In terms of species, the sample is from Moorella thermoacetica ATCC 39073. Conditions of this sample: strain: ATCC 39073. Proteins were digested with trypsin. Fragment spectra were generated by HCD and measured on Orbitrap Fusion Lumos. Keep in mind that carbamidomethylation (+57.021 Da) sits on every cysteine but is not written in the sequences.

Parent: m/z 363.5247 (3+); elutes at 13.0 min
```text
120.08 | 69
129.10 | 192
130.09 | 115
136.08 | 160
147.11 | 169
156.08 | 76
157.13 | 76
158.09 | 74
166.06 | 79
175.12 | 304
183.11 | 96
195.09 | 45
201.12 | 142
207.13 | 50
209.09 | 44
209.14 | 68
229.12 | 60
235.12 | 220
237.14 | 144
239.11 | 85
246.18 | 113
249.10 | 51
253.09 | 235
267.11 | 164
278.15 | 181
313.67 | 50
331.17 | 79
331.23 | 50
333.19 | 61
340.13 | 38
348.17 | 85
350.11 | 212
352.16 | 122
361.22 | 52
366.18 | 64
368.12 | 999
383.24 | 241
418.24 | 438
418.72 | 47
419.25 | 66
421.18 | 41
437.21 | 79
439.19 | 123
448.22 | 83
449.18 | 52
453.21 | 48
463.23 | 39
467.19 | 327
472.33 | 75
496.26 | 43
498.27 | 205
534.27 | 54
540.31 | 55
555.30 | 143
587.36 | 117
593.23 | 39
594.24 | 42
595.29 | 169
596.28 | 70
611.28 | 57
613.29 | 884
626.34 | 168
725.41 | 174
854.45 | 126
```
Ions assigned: y1-NH3 at 158.09 | y1 at 175.12 | a2 at 207.13 | b2 at 235.12 | y5^2 at 278.15 | y6^2 at 313.67 | y9^3 at 331.17 | HEV-H2O internal at 348.17 | y3 at 361.22 | HEV internal at 366.18 | y4 at 418.24 | y8-H2O^2 at 418.72 | HEVA internal at 437.21 | b4 at 463.23 | y9^2 at 496.26 | b5 at 534.27 | y5 at 555.30 | y6 at 626.34 | y7 at 725.41 | y8 at 854.45
Rank 1: PHEVAHGSVR
Match probability: 99%
Competing matches: -
Modifications: none
Formula: C46H73N17O14
Calculated monoisotopic mass: 1087.5523 Da
Intensity explained: 28%
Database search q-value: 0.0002
Precursor neutral mass: 1087.552 Da
Termini: one end was not made by the enzyme